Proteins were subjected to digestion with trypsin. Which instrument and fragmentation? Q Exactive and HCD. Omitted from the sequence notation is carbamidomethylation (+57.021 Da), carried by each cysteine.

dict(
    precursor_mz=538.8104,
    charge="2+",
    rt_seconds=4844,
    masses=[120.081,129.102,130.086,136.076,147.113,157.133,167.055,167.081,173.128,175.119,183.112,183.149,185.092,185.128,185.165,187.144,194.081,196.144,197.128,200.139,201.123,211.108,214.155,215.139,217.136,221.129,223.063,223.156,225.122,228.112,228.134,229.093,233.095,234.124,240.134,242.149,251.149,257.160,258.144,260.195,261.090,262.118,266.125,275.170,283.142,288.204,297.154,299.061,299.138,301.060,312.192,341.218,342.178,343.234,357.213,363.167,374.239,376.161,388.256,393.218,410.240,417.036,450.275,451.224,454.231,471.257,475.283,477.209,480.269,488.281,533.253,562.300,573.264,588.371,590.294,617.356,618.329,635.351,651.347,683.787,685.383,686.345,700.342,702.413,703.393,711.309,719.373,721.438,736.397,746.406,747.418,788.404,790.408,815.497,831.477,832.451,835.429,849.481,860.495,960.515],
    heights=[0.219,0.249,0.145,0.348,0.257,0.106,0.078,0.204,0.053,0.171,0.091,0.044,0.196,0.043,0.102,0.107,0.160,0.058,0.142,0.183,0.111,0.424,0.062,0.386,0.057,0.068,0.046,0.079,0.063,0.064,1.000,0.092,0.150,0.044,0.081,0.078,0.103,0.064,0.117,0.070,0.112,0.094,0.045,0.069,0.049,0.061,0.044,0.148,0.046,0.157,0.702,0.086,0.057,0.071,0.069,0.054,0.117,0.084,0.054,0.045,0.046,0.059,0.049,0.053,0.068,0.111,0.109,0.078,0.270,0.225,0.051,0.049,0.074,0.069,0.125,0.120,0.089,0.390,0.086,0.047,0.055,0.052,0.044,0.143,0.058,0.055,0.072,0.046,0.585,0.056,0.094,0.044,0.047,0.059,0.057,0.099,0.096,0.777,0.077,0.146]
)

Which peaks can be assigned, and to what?
147.113 y1
260.195 y2
374.239 y3
488.281 y4
635.351 y5
736.397 y6
849.481 y7
228.134 b2
341.218 b3
129.102 y1-H2O
130.086 y1-NH3
357.213 y3-NH3
471.257 y4-NH3
618.329 y5-NH3
719.373 y6-NH3
831.477 y7-H2O
832.451 y7-NH3
960.515 y8-NH3
480.269 y8-H2O 2+
211.108 b2-NH3
686.345 b6-NH3
200.139 a2
187.144 IT-CO internal
197.128 IT-H2O internal
214.155 QI-CO internal
215.139 IT internal
229.093 NN internal
234.124 FN-CO internal
242.149 QI internal
262.118 FN internal
342.178 NNL internal
363.167 TFN internal
376.161 FNN internal
477.209 TFNN internal
120.081 imm F

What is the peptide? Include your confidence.
VQITFNNLK
Chance of being right: 99%

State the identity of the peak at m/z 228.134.
That's b2 at m/z 228.134, in other words the first 2 residues (VQ), charge 1+.

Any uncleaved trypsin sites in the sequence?
Count: 0.

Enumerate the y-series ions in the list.
y1, y2, y3, y4, y5, y6 and y7.